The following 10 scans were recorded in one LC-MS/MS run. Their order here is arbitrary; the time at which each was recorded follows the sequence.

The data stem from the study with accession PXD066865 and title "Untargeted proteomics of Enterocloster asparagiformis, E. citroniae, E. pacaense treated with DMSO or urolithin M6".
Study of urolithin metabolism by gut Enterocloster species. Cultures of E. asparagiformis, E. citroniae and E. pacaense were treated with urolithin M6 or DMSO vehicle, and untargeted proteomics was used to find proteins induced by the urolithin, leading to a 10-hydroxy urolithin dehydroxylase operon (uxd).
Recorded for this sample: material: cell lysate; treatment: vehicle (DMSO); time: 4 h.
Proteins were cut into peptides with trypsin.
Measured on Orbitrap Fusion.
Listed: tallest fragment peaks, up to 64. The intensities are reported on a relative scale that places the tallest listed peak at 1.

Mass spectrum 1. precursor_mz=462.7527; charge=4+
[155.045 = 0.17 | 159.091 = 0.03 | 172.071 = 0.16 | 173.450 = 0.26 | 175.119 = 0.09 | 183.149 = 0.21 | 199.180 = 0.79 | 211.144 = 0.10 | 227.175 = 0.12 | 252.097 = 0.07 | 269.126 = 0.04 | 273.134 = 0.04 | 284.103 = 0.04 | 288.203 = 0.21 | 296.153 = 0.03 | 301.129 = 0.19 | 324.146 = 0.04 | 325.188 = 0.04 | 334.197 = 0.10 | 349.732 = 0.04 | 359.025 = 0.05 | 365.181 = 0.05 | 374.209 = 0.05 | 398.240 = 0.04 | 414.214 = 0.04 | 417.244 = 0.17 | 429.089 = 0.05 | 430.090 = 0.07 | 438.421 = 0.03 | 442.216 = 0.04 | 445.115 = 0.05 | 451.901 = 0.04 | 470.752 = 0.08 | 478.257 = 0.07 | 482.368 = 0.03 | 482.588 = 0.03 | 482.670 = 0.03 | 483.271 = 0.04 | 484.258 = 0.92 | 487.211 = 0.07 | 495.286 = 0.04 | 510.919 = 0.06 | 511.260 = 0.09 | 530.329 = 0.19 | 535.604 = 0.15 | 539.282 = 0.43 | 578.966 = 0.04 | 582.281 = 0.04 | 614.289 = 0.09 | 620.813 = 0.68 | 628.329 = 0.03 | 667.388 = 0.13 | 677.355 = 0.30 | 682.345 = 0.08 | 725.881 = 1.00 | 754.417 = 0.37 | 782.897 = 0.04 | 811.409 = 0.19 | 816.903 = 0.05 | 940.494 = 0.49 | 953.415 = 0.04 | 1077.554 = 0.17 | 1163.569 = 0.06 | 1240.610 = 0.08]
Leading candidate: LIGNPLYHWSHLELR - 0.99
Peak identities: 175.119: y1; 288.203: y2; 417.244: y3; 530.329: y4; 667.388: y5; 334.197: y5 2+; 754.417: y6; 940.494: y7; 470.752: y7 2+; 1077.554: y8; 539.282: y8 2+; 1240.610: y9; 620.813: y9 2+; 414.214: y9 3+; 677.355: y10 2+; 451.901: y10 3+; 725.881: y11 2+; 484.258: y11 3+; 782.897: y12 2+; 811.409: y13 2+; 578.966: y14 3+; 227.175: b2; 398.240: b4; 495.286: b5; 325.188: y5-H2O 2+; 478.257: b5-NH3; 199.180: a2; 172.071: internal-GN; 183.149: internal-PL-CO; 211.144: internal-PL; 269.126: internal-GNP; 273.134: internal-YH-CO; 301.129: internal-YH; 324.146: internal-HW; 374.209: internal-PLY; 487.211: internal-YHW; 159.091: imm W
RT: 109.2 min

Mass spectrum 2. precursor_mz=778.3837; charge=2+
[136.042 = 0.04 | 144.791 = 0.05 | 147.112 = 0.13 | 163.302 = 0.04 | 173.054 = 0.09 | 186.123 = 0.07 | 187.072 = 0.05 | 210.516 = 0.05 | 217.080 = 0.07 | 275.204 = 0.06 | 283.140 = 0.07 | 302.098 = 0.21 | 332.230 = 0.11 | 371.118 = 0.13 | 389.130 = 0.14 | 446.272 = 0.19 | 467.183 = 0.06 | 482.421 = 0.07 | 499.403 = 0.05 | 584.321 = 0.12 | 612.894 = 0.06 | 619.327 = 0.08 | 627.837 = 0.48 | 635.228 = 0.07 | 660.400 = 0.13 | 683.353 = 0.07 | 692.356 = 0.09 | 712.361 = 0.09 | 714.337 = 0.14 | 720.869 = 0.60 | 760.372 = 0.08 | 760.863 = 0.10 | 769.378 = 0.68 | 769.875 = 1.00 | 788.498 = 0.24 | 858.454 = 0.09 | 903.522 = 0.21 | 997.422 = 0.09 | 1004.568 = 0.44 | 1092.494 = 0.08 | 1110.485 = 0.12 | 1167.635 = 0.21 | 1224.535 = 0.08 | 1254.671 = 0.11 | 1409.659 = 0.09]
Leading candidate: DGESYTDKTINGKK - 0.99
Peak identities: 147.112: y1; 275.204: y2; 332.230: y3; 446.272: y4; 660.400: y6; 788.498: y7; 903.522: y8; 1004.568: y9; 1167.635: y10; 584.321: y10 2+; 1254.671: y11; 627.837: y11 2+; 692.356: y12 2+; 720.869: y13 2+; 173.054: b2; 302.098: b3; 389.130: b4; 997.422: b9; 1110.485: b10; 1224.535: b11; 1409.659: b13; 619.327: y11-NH3 2+; 683.353: y12-H2O 2+; 712.361: y13-NH3 2+; 371.118: b4-H2O; 635.228: b6-H2O; 1092.494: b10-H2O; 769.378: precursor-H2O 2+; 769.875: precursor-NH3 2+; 186.123: internal-GK; 187.072: internal-GE; 217.080: internal-ES
RT: 34.8 min

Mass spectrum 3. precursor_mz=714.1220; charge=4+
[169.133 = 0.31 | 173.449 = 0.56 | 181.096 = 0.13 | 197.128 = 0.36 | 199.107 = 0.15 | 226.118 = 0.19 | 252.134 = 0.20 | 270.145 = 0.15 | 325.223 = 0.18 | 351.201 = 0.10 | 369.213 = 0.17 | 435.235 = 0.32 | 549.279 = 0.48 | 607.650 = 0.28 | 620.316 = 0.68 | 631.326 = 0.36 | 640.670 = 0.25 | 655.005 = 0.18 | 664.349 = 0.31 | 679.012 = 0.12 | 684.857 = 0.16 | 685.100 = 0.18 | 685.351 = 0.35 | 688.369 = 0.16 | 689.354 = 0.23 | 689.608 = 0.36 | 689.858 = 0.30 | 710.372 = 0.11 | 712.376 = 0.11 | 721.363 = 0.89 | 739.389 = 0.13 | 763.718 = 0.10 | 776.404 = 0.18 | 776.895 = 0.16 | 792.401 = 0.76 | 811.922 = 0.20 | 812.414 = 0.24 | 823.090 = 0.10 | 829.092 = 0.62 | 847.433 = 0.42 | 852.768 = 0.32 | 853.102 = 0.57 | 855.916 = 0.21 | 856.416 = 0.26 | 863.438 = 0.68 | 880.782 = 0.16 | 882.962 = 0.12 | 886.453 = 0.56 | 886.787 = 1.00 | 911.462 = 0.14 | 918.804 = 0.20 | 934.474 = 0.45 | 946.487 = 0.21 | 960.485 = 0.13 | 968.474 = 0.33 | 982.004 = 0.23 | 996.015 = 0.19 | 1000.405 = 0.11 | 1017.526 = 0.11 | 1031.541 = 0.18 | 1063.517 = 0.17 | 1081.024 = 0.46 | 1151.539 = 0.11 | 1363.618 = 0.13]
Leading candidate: VPTAPVKPQPQPLHGDQEAAATANPYR - 0.99
Peak identities: 435.235: y3; 549.279: y4; 620.316: y5; 721.363: y6; 792.401: y7; 863.438: y8; 934.474: y9; 1063.517: y10; 1363.618: y13; 855.916: y16 2+; 968.474: y18 2+; 1081.024: y20 2+; 763.718: y21 3+; 829.092: y23 3+; 852.768: y24 3+; 886.453: y25 3+; 918.804: y26 3+; 689.354: y26 4+; 197.128: b2; 369.213: b4; 640.670: b18 3+; 996.015: b19 2+; 664.349: b19 3+; 1031.541: b20 2+; 351.201: b4-H2O; 169.133: a2; 181.096: internal-PT-H2O; 199.107: internal-PT; 226.118: internal-PQ; 252.134: internal-PTA-H2O; 270.145: internal-PTA; 325.223: internal-PVK; 689.608: y26 4+ M+1; 689.858: y26 4+ M+2; 853.102: y24 3+ M+1; 856.416: y16 2+ M+1; 886.787: y25 3+ M+1
RT: 67.7 min

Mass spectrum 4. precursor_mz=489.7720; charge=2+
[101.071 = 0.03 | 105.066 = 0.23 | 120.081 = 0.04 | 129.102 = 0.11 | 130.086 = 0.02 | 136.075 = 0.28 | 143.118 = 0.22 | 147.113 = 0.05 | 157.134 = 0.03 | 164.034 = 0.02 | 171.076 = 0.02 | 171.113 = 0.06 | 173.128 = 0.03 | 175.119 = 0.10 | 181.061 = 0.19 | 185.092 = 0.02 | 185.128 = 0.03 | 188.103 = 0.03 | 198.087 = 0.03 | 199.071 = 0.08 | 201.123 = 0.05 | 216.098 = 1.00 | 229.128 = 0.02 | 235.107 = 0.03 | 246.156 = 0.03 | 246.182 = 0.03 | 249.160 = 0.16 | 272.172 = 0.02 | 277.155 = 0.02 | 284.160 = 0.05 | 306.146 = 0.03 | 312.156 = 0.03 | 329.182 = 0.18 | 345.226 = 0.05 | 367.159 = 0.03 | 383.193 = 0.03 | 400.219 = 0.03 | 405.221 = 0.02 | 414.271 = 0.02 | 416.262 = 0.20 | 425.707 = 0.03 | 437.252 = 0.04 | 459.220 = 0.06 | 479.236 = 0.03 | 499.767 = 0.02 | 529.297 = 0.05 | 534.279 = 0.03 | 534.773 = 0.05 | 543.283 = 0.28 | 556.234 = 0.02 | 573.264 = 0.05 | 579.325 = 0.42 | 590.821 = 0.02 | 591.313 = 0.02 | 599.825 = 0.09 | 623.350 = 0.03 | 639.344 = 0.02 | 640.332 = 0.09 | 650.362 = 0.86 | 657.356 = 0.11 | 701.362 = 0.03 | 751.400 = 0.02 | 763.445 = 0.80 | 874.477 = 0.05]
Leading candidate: SQIAYAVAR - 0.99
Peak identities: 175.119: y1; 246.156: y2; 345.226: y3; 416.262: y4; 579.325: y5; 650.362: y6; 763.445: y7; 216.098: b2; 329.182: b3; 400.219: b4; 229.128: y2-NH3; 874.477: y8-NH3; 198.087: b2-H2O; 199.071: b2-NH3; 312.156: b3-NH3; 383.193: b4-NH3; 188.103: a2; 143.118: internal-AV-CO; 157.134: internal-IA-CO; 171.113: internal-AV; 185.128: internal-IA; 235.107: internal-AY; 306.146: internal-AYA; 101.071: imm Q; 136.075: imm Y
RT: 57.2 min

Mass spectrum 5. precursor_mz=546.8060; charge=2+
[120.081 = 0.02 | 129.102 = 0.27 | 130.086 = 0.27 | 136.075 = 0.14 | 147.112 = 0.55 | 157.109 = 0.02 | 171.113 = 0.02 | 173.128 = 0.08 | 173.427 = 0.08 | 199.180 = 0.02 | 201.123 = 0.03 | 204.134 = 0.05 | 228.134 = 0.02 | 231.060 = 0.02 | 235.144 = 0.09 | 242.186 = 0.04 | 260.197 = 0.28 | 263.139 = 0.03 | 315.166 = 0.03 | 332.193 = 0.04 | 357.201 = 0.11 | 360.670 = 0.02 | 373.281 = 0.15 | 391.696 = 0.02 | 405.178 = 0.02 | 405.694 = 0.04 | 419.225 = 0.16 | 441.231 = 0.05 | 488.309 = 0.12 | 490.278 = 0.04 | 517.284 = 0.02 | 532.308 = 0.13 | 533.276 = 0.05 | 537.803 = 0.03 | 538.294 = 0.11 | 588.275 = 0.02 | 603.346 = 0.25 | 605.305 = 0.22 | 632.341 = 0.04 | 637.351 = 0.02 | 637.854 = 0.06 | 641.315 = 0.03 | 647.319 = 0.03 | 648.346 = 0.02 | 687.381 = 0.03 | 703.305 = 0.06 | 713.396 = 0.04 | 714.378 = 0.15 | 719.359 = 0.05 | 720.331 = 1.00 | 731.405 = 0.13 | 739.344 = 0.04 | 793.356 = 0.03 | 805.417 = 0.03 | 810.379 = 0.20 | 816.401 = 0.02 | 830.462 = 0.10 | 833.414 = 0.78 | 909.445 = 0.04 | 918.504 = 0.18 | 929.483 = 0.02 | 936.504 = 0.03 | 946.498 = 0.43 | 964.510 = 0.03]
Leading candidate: RGYIDDIIK - 0.99
Peak identities: 147.112: y1; 260.197: y2; 373.281: y3; 488.309: y4; 936.504: y8; 490.278: b4; 605.305: b5; 720.331: b6; 360.670: b6 2+; 833.414: b7; 946.498: b8; 129.102: y1-H2O; 130.086: y1-NH3; 242.186: y2-H2O; 588.275: b5-NH3; 703.305: b6-NH3; 805.417: a7; 918.504: a8; 537.803: precursor-H2O 2+; 538.294: precursor-NH3 2+; 231.060: internal-DD; 136.075: imm Y
RT: 78.3 min

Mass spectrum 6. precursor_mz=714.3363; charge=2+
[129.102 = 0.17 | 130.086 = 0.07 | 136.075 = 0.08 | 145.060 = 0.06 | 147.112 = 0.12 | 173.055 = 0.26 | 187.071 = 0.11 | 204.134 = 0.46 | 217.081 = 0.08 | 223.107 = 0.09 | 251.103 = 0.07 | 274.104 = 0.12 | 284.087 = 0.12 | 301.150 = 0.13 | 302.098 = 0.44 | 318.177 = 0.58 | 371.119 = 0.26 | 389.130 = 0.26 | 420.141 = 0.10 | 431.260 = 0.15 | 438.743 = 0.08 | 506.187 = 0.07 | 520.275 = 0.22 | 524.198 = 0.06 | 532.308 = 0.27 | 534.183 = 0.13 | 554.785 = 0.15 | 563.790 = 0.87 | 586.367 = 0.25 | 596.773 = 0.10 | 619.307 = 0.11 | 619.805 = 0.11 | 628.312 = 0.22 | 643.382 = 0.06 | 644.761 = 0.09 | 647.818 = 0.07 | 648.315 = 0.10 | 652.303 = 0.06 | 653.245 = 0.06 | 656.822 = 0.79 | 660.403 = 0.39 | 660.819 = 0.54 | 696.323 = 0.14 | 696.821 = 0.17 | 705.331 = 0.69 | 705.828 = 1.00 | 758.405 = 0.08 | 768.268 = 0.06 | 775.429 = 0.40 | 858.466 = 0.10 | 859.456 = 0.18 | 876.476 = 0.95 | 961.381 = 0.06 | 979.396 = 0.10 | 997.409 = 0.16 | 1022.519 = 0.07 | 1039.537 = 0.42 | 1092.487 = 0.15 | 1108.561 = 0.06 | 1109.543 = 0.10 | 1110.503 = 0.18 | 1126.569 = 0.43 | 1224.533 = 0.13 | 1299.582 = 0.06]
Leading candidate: DGESYTDKTINGK - 0.99
Peak identities: 147.112: y1; 204.134: y2; 318.177: y3; 431.260: y4; 532.308: y5; 660.403: y6; 775.429: y7; 876.476: y8; 438.743: y8 2+; 1039.537: y9; 520.275: y9 2+; 1126.569: y10; 563.790: y10 2+; 628.312: y11 2+; 656.822: y12 2+; 173.055: b2; 302.098: b3; 389.130: b4; 653.245: b6; 768.268: b7; 997.409: b9; 1110.503: b10; 1224.533: b11; 129.102: y1-H2O; 130.086: y1-NH3; 301.150: y3-NH3; 643.382: y6-NH3; 758.405: y7-NH3; 858.466: y8-H2O; 859.456: y8-NH3; 1022.519: y9-NH3; 1108.561: y10-H2O; 1109.543: y10-NH3; 554.785: y10-H2O 2+; 619.307: y11-H2O 2+; 647.818: y12-H2O 2+; 648.315: y12-NH3 2+; 284.087: b3-H2O; 371.119: b4-H2O; 534.183: b5-H2O; 979.396: b9-H2O; 1092.487: b10-H2O; 145.060: a2; 274.104: a3; 705.331: precursor-H2O 2+; 705.828: precursor-NH3 2+; 187.071: internal-GE; 217.081: internal-ES; 223.107: internal-SY-CO; 251.103: internal-SY; 136.075: imm Y; 619.805: y11-H2O 2+ M+1
RT: 43.3 min

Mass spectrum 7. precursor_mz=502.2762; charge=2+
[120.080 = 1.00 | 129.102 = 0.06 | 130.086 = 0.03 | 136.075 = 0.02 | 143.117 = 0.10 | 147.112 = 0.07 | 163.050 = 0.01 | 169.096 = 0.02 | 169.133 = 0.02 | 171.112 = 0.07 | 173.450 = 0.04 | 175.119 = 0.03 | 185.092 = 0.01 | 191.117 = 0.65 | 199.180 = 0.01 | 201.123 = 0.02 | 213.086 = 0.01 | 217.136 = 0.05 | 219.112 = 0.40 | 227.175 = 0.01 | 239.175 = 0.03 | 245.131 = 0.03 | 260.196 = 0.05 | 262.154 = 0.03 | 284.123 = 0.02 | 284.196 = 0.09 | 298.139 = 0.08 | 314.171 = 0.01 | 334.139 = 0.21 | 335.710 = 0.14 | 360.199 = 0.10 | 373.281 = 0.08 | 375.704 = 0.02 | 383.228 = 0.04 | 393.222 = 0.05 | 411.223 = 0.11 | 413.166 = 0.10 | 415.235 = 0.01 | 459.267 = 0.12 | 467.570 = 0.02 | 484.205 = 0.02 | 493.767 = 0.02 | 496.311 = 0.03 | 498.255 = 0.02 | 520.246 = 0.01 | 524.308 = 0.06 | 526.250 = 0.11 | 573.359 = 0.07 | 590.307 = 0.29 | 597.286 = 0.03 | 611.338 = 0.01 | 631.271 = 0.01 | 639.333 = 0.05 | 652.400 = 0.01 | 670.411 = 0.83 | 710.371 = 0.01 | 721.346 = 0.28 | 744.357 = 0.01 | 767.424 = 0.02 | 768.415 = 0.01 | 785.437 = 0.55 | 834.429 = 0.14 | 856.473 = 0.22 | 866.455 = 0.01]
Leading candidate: FADPAEILK - 0.99
Peak identities: 147.112: y1; 260.196: y2; 373.281: y3; 573.359: y5; 670.411: y6; 335.710: y6 2+; 785.437: y7; 393.222: y7 2+; 856.473: y8; 219.112: b2; 334.139: b3; 631.271: b6; 744.357: b7; 129.102: y1-H2O; 130.086: y1-NH3; 652.400: y6-H2O; 767.424: y7-H2O; 768.415: y7-NH3; 191.117: a2; 493.767: precursor-NH3 2+; 169.096: internal-PA; 185.092: internal-DP-CO; 199.180: internal-IL-CO; 213.086: internal-DP; 227.175: internal-IL; 284.123: internal-ADP; 298.139: internal-PAE; 314.171: internal-AEI; 411.223: internal-PAEI; 413.166: internal-DPAE; 524.308: internal-PAEIL; 120.080: imm F
Likely also present: GLLMMVGQR [z=2] - 171.112: b2; 175.119: y1; 284.196: b3; 360.199: y3; 415.235: b4; 459.267: y4; 590.307: y5; 721.346: y6; 834.429: y7
RT: 95.7 min

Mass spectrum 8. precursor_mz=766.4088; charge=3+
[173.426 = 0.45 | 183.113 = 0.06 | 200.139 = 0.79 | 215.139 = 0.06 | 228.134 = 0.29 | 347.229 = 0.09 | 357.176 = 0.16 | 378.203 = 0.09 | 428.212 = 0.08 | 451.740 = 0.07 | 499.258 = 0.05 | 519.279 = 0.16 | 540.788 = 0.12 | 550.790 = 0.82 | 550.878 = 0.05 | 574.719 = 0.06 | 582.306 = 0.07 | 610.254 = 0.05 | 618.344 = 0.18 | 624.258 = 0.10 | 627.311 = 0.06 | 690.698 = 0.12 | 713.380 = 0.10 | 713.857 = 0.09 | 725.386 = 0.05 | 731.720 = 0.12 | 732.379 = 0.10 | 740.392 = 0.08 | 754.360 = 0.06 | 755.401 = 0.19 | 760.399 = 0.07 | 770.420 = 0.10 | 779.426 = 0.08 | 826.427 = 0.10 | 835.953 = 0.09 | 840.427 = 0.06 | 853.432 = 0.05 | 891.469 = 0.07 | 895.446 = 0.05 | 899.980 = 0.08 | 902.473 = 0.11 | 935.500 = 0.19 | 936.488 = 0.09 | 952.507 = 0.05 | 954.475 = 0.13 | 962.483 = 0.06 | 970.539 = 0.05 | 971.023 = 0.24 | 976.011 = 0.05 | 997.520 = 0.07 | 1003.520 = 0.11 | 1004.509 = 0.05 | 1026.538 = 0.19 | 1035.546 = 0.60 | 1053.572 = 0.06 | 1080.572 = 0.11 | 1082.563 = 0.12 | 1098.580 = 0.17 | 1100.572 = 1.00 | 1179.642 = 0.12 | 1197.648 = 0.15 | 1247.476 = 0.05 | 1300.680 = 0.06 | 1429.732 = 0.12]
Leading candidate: NIEAAQLKETVPTFHVGDTVK - 0.99
Peak identities: 347.229: y3; 519.279: y5; 618.344: y6; 755.401: y7; 378.203: y7 2+; 902.473: y8; 451.740: y8 2+; 1003.520: y9; 1100.572: y10; 550.790: y10 2+; 1300.680: y12; 1429.732: y13; 779.426: y14 2+; 835.953: y15 2+; 899.980: y16 2+; 935.500: y17 2+; 971.023: y18 2+; 1035.546: y19 2+; 690.698: y19 3+; 228.134: b2; 357.176: b3; 428.212: b4; 499.258: b5; 627.311: b6; 740.392: b7; 997.520: b9; 1098.580: b10; 1197.648: b11; 840.427: b15 2+; 976.011: b18 2+; 1026.538: b19 2+; 1082.563: y10-H2O; 770.420: y14-H2O 2+; 891.469: y16-NH3 2+; 1080.572: b10-H2O; 540.788: b10-H2O 2+; 1179.642: b11-H2O; 200.139: a2; 760.399: precursor-H2O 3+; 582.306: internal-PTFHV
RT: 92.0 min

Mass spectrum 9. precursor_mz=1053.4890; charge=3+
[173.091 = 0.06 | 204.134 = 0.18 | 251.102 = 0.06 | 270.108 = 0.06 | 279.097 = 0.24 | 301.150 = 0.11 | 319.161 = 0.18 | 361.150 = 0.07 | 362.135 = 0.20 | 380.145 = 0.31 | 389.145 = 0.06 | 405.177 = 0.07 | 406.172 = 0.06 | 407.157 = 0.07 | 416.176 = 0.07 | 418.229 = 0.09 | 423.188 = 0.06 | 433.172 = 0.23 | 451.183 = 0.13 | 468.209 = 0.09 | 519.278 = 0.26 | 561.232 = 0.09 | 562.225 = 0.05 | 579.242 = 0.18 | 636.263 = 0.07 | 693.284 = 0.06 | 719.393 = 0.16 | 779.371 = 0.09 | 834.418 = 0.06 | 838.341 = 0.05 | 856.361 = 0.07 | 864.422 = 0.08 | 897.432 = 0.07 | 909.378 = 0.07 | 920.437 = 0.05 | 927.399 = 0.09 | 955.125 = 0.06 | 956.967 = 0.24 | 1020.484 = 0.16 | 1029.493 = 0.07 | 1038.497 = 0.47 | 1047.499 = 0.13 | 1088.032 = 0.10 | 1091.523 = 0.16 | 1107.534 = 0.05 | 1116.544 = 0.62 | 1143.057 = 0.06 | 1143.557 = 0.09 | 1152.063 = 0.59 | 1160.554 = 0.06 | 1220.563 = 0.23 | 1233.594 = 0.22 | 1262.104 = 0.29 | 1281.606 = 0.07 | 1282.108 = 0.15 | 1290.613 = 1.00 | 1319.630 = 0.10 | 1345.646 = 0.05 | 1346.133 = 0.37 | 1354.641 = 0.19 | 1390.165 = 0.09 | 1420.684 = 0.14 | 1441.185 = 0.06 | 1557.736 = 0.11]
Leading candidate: YDTAQGGYAGVYGQGLHTVEAGEDSITVDGK - 0.99
Peak identities: 204.134: y2; 319.161: y3; 418.229: y4; 519.278: y5; 719.393: y7; 834.418: y8; 1020.484: y10; 1091.523: y11; 1220.563: y12; 1319.630: y13; 1420.684: y14; 1557.736: y15; 779.371: y15 2+; 864.422: y17 2+; 956.967: y19 2+; 1038.497: y20 2+; 1088.032: y21 2+; 1116.544: y22 2+; 1152.063: y23 2+; 1233.594: y24 2+; 1262.104: y25 2+; 1290.613: y26 2+; 1354.641: y27 2+; 1390.165: y28 2+; 279.097: b2; 380.145: b3; 451.183: b4; 579.242: b5; 636.263: b6; 693.284: b7; 301.150: y3-H2O; 1029.493: y20-H2O 2+; 1107.534: y22-H2O 2+; 1143.057: y23-H2O 2+; 1143.557: y23-NH3 2+; 1281.606: y26-H2O 2+; 1282.108: y26-NH3 2+; 1345.646: y27-H2O 2+; 1346.133: y27-NH3 2+; 362.135: b3-H2O; 433.172: b4-H2O; 561.232: b5-H2O; 838.341: b8-H2O; 909.378: b9-H2O; 251.102: a2; 423.188: a4; 173.091: internal-TA; 406.172: internal-QGGY; 416.176: internal-DTAQ
RT: 106.5 min

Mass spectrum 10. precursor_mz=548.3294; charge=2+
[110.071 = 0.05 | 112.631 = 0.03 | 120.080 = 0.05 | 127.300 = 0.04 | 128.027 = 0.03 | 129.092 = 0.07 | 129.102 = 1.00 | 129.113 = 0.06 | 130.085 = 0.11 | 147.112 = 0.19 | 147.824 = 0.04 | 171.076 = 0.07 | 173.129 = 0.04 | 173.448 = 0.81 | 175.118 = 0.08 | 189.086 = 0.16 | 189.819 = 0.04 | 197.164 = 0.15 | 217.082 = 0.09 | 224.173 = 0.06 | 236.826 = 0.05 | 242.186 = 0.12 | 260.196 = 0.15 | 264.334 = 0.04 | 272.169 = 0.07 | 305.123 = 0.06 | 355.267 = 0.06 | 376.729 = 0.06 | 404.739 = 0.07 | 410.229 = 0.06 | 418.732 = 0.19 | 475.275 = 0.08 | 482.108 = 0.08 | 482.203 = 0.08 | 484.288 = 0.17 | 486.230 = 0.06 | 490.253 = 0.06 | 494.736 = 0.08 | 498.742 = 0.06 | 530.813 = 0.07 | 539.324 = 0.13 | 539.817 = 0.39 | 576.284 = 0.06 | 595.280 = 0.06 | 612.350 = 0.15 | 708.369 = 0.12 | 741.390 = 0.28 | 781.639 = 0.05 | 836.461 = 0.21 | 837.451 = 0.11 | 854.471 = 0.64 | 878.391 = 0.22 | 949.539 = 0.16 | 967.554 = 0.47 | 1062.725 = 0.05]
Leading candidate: KLLEQSHLK - 0.99
Peak identities: 147.112: y1; 260.196: y2; 484.288: y4; 612.350: y5; 741.390: y6; 854.471: y7; 967.554: y8; 242.186: b2; 355.267: b3; 836.461: b7; 418.732: b7 2+; 949.539: b8; 475.275: b8 2+; 129.102: y1-H2O; 130.085: y1-NH3; 837.451: y7-NH3; 224.173: b2-H2O; 539.324: precursor-H2O 2+; 539.817: precursor-NH3 2+; 110.071: imm H
RT: 34.2 min